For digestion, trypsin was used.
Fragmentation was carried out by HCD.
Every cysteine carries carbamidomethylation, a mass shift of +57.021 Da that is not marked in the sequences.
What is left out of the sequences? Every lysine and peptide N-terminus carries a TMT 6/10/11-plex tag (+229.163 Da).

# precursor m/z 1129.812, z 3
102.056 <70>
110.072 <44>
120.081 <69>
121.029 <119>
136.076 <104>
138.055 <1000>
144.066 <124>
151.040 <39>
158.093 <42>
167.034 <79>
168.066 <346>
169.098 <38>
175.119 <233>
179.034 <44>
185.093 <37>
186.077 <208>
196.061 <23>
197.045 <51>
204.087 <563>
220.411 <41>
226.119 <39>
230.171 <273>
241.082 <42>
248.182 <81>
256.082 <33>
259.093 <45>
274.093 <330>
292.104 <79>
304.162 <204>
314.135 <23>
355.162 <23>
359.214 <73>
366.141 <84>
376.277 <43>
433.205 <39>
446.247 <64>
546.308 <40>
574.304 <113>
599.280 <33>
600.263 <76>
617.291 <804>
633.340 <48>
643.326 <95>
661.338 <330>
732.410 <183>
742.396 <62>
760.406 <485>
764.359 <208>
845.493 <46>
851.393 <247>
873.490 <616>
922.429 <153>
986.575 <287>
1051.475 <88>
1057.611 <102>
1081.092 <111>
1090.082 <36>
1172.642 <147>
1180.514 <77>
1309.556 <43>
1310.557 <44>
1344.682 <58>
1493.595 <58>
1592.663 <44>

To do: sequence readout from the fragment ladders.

The precursor appears at m/z 1129.812 with charge 3+; its neutral mass is 3386.414 Da.

y ions, from the C-terminus, starting at water plus a proton (19.018):
y1 175.119: +156.101 = R
y2 304.162: +129.043 = E
y3 433.205: +129.043 = E
y5 617.291: +184.086 = a gap consistent with P + S
y6 764.359: +147.068 = F
y7 851.393: +87.034 = S
y8 922.429: +71.036 = A
y9 1051.475: +129.046 = E
y10 1180.514: +129.039 = E
y11 1309.556: +129.042 = E
MH+ minus the last y ion: 2077.87 = an open gap

b ions in order from the N-terminus, measured from a proton (1.007):
b1 359.214: +358.207 = E with the terminal +229.16
b2 446.247: +87.033 = S
b3 574.304: +128.057 = Q
b4 661.338: +87.034 = S
b5 760.406: +99.068 = V
b6 873.490: +113.084 = L/I
b7 986.575: +113.085 = L/I
b8 1057.611: +71.036 = A
b9 1172.642: +115.031 = D
b11 1344.682: +172.040 = a gap consistent with D + G

Across the two ladders, b 1344.682 to the complement of y 1309.556: 734.19 = an open gap

What the steps support is ESQSVLLAD<172.040><734.19>EEEASF<184.086>EER; they leave the rest open. Read L as L or I.

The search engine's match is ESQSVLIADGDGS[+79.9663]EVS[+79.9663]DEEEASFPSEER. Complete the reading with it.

GD accounts for the 172.040 gap (calc. 172.048).
GS[+79.9663]EVS[+79.9663]D accounts for the 734.19 gap (calc. 734.156).
PS accounts for the 184.086 gap (calc. 184.085).
Calculated mass 3386.380 Da; observed 3386.414 Da.

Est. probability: 99%
Fragment assignments: y1 = 175.12, y2 = 304.16, y3 = 433.21, y5 = 617.29, y6 = 764.36, y7 = 851.39, y8 = 922.43, y9 = 1051.48, y10 = 1180.51, y11 = 1309.56, b1 = 359.21, b2 = 446.25, b3 = 574.30, b4 = 661.34, b5 = 760.41, b6 = 873.49, b7 = 986.58, b8 = 1057.61, b9 = 1172.64, b11 = 1344.68, y1-NH3 = 158.09, y5-H2O = 599.28, y5-NH3 = 600.26, y13-H3PO4 = 1493.60, y14-H3PO4 = 1592.66, b4-H2O = 643.33, b5-H2O = 742.40, a3 = 546.31, a4 = 633.34, a5 = 732.41, a6 = 845.49, int. PS = 185.09, int. EE-H2O = 241.08, int. EE = 259.09, int. PSE = 314.14, Imm-E = 102.06, Imm-F = 120.08, intact tag = 230.17, y11 M+1 = 1310.56